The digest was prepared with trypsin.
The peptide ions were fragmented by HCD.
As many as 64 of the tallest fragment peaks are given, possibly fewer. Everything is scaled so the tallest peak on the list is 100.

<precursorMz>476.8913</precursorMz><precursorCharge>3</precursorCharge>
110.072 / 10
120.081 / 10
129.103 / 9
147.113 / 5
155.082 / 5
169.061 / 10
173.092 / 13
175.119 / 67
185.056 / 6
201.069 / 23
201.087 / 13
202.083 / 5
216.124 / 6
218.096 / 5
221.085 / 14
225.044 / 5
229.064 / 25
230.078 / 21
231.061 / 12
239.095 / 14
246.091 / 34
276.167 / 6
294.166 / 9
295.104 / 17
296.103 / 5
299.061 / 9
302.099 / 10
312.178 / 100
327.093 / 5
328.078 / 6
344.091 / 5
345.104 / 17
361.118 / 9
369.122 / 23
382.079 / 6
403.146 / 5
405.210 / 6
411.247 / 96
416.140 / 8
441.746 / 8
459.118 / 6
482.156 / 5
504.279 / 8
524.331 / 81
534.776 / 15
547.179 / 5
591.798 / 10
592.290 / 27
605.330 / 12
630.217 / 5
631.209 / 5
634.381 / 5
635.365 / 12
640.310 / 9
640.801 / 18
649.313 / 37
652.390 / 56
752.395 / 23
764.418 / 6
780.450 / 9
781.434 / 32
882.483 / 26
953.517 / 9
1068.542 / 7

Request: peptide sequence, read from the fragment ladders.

The precursor has m/z 476.8913 and charge 3+, which gives a neutral mass of 1427.652 Da.

From a start of water plus a proton (19.018), the y ions read from the C-terminal end:
y1 175.119: +156.101 = R
y2 312.178: +137.059 = H
y3 411.247: +99.069 = V
y4 524.331: +113.084 = L/I
y5 652.390: +128.059 = Q
y6 781.434: +129.044 = a gap consistent with E
y7 882.483: +101.049 = T
y8 953.517: +71.034 = A
y9 1068.542: +115.025 = D
What is left from the last y ion to MH+: 360.12 = an unassigned stretch

Start at 1.007 (a proton) and follow the b series from the N-terminus:
b2 246.091: +245.084 = maybe M + N; order not shown
b3 361.118: +115.027 = D
b? 547.179: +186.061 = maybe W, or A + D, or E + G; order not shown

Reading, N- to C-terminus: <gap 245.084>DDAT<gap 129.044>QLVHR (unresolved stretches are given as masses). L is written for L/I.

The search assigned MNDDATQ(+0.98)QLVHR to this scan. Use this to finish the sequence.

245.084 = MN (calculated 245.083)
129.044 = Q(+0.98) (calculated 129.043)
The whole peptide comes to 1427.646 Da, against 1427.652 measured.

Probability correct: 99%
Labelled peaks:
mz,ion
110.072,H immonium
155.082,internal AT-H2O
173.092,internal AT
175.119,y1
202.083,internal ND-CO
218.096,a2
229.064,b2-NH3
230.078,internal ND
231.061,internal DD
246.091,b2
294.166,y2-H2O
302.099,internal DDA
312.178,y2
344.091,b3-NH3
345.104,internal NDD
361.118,b3
403.146,internal DDAT
411.247,y3
416.140,internal NDDA
441.746,y7++
459.118,b4-NH3
524.331,y4
534.776,y9++
547.179,b5
592.290,y10++
630.217,b6-H2O
631.209,b6-NH3
635.365,y5-NH3
640.310,y11-H2O++
640.801,y11-NH3++
649.313,y11++
652.390,y5
781.434,y6
882.483,y7
953.517,y8
1068.542,y9